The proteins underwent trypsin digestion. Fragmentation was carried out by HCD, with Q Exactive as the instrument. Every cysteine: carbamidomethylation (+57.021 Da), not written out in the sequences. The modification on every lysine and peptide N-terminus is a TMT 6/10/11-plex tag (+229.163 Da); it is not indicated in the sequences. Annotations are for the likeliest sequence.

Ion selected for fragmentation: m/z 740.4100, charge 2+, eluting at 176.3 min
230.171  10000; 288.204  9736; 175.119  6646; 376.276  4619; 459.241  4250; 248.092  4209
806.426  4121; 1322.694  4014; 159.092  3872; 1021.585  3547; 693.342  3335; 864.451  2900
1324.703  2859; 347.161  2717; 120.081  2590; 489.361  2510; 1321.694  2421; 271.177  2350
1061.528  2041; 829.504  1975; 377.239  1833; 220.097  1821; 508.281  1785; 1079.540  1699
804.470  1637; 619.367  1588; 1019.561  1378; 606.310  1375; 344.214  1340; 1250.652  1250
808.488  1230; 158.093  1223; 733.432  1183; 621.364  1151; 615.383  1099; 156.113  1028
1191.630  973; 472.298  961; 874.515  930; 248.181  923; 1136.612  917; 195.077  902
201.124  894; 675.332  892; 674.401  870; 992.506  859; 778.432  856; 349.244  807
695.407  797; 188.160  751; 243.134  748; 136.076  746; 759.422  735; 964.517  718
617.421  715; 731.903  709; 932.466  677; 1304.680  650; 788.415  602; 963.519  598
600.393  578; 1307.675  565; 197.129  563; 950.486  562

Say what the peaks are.
120.08 Imm-F | 158.09 y1-NH3 | 159.09 Imm-W | 175.12 y1 | 201.12 internal SI | 230.17 tag ion | 271.18 y2-NH3 | 288.20 y2 | 344.21 b1 | 459.24 b2 | 606.31 b3 | 674.40 y5 | 675.33 b4-H2O | 693.34 b4 | 731.90 parent-NH3^2 | 778.43 a5 | 788.42 b5-H2O | 806.43 b5 | 874.52 y7 | 964.52 a6 | 992.51 b6 | 1021.59 y8 | 1061.53 b7-H2O | 1079.54 b7 | 1136.61 y9

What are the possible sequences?
1) NDFSIWSILR | near certain, 99%
Looks chimeric with: FMLQDVIDLR, 2+, precursor 739.92. Ions: 508.28 b2 | 615.38 y5 | 621.36 b3 | 864.45 b5 | 963.52 b6 | 1191.63 b8